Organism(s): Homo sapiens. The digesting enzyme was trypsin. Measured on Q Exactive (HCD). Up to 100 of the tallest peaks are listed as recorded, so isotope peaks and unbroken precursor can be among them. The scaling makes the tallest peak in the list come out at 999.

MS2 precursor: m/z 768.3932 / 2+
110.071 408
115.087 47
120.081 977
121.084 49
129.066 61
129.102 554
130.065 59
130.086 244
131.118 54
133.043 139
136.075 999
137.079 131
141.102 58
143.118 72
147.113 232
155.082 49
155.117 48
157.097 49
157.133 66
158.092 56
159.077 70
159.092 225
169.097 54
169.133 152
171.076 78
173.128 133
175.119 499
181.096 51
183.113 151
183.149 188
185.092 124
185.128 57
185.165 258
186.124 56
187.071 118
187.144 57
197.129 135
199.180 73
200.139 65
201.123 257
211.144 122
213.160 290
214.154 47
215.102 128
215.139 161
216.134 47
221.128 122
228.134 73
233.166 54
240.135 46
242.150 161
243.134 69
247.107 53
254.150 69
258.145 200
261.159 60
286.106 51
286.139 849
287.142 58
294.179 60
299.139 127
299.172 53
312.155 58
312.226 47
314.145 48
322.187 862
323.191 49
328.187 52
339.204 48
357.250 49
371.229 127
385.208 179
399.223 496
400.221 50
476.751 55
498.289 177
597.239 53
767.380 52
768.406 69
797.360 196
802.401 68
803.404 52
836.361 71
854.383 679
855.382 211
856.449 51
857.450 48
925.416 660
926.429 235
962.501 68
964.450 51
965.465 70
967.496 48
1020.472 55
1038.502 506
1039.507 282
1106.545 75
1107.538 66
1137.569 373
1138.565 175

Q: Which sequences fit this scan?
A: ADVIVLAGTVC[Carbamidomethyl]DFR
Reliability: 0.90
Close rivals: nothing close

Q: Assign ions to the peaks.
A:
y1+: 175.119
y2+: 322.187
y4+: 597.239
y6+: 797.360
y7+: 854.383
y8+: 925.416
y9+: 1038.502
y10+: 1137.569
b2+: 187.071
b3+: 286.139
b4+: 399.223
b5+: 498.289
y1-NH3+: 158.092
a2+: 159.077
a3+: 258.145
a4+: 371.229
AG internal: 129.066
LA-CO internal: 157.133
TV-CO internal: 173.128
TV-H2O internal: 183.113
LA internal: 185.128
VI-CO internal: 185.165
TV internal: 201.123
VI internal: 213.160
DV internal: 215.102
LAG internal: 242.150
VIV internal: 312.226
DVI internal: 328.187
immonium F: 120.081
immonium C(cam): 133.043
immonium F isotope: 121.084
b3+ isotope: 287.142
y2+ isotope: 323.191
y7+ isotope: 855.382
y9+ isotope: 1039.507
y10+ isotope: 1138.565

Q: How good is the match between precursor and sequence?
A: Error in ppm: -6.2 (calculated m/z 768.3980).

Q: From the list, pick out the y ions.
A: y1, y2, y4, y6, y7, y8, y9 and y10.